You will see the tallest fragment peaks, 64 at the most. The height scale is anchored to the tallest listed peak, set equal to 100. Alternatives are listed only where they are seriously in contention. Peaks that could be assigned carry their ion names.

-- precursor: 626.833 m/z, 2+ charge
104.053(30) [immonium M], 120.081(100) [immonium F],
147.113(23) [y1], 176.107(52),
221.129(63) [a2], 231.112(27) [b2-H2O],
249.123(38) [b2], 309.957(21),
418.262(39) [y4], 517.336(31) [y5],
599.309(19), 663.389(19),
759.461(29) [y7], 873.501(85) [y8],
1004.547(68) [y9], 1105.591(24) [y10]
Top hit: FTMNEIVSLAK (prob. 99%)
Chemical formula: C56H93N13O17S
Cleavages seen: 7 of 10
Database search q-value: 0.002
Protein's organism: Eubacterium maltosivorans
Measured neutral mass: 1251.651 Da
Peptide ends: one end was not made by the enzyme

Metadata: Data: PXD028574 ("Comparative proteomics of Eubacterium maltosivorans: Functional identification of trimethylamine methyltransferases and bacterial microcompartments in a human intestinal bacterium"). Sample from Eubacterium maltosivorans. Sample conditions: material: cells; medium: basal medium with 2.5 g/L peptone and 2.5 g/L yeast extract; time: late exponential phase. Digestion of the proteins employed trypsin. The mass spectrometer used was Orbitrap Exploris 480, with HCD as the fragmentation method.